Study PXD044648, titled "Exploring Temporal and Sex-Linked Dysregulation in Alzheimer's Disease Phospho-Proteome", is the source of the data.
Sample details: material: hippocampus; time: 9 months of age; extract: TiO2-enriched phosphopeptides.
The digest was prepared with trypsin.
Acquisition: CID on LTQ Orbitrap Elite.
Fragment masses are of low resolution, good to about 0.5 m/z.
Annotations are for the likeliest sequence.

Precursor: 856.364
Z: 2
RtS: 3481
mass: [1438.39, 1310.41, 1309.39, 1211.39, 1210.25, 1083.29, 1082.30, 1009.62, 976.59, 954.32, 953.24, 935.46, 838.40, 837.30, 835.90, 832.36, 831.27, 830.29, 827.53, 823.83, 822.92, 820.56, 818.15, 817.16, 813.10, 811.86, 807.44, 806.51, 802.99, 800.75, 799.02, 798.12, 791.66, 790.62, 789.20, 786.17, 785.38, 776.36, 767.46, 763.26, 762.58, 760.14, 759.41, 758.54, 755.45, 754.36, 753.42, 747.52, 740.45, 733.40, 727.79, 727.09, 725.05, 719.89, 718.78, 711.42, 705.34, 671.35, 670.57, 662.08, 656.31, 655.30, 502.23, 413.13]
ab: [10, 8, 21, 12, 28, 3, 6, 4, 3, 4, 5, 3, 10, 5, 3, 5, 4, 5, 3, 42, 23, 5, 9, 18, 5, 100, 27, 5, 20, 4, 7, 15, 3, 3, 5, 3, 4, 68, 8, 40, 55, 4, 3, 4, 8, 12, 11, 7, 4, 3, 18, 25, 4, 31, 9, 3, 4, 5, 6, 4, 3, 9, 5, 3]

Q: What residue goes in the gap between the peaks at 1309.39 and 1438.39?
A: The residue mass of glutamate (E) is 129.04, which matches the gap of 129.00.

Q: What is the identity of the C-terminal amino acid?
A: Residue: alanine (A).

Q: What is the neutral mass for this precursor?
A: 1710.713 Da, from (m/z − 1.00728) × 2.

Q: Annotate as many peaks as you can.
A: 413.13 = b4; 502.23 = y5; 655.30 = b12++; 719.89 = b13++; 727.09 = b14-H3PO4++; 762.58 = b15-H3PO4++; 776.36 = b14++; 807.44 = precursor-H3PO4++; 811.86 = b15++ or y15-H2O++; 823.83 = b7; 953.24 = b8; 954.32 = b8 13C; 1082.30 = b9; 1083.29 = b9 13C; 1210.25 = b11; 1309.39 = b12; 1310.41 = b12 13C; 1438.39 = b13

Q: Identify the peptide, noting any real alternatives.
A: ANRADS[Phospho]EEEGAVELAA, firm, 99%

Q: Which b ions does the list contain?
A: b4, b7, b8, b9, b11, b12, b13 and b14.

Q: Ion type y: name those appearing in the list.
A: y5.

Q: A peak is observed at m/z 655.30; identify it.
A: m/z: 655.30 | Ion: b12++ | Description: the first 12 residues (ANRADSEEEGAV), charge 2+